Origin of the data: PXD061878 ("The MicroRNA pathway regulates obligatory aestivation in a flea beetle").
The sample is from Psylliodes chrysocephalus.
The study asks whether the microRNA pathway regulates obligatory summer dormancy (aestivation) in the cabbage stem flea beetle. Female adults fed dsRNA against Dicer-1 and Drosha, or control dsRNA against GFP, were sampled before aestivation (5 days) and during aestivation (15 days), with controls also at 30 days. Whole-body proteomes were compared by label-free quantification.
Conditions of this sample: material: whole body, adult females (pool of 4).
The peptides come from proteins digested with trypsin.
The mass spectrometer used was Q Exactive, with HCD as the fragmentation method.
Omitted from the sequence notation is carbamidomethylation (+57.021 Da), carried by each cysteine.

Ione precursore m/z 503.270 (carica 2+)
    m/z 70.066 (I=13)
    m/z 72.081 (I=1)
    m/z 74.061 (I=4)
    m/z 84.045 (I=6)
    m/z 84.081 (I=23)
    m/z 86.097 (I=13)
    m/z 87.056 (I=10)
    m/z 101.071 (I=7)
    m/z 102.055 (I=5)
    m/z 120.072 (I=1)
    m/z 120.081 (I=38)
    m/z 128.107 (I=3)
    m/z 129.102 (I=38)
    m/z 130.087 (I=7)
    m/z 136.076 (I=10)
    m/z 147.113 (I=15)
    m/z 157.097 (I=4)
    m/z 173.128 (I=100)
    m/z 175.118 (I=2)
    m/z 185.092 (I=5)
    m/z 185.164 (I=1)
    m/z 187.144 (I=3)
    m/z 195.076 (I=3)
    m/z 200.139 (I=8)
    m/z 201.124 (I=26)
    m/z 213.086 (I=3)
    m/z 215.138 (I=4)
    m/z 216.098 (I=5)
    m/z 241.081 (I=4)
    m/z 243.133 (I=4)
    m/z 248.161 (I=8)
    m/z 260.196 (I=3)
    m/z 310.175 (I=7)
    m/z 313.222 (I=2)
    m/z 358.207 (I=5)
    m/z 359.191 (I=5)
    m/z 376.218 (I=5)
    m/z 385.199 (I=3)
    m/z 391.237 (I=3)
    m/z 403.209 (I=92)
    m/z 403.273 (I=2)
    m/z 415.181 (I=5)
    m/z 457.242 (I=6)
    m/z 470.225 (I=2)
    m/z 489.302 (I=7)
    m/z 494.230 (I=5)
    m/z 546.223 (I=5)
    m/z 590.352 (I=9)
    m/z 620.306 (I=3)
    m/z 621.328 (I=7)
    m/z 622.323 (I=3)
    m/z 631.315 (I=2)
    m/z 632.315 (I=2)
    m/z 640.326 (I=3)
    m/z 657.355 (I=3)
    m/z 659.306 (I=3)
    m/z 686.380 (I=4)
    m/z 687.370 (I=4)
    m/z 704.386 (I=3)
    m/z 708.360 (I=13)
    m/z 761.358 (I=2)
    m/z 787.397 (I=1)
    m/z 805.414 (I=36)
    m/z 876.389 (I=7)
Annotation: imm. P 70.066, imm. V 72.081, a1 74.061, imm. E-H2O 84.045, imm. K-NH3 84.081, imm. L/I 86.097, imm. E 102.055, y1-H2O 129.102, y1-NH3 130.087, y1 147.113, internal-PS-CO 157.097, a2 173.128, internal-PS 185.092, b2 201.124, y2 260.196, y3 391.237, y7(2+) 403.209, internal-PSTE 415.181, internal-PSTEM 546.223, y5 621.328, internal-PSTEML 659.306, y6 708.360, y7-H2O 787.397, y7 805.414
Call: TVPSTEMLK
How sure: 0.99
PTMs: none | Intensity explained: 67% | Bonds covered: 6 of 8 | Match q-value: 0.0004 | From protein: Vitellogenin (PSYICH_LOCUS4678, A0A9P0GB72) | Residues: 701-709 | Taxon: Psylliodes chrysocephalus | Measured neutral mass: 1004.525 Da | Residues the ladder does not order: T1-V2, T5-E6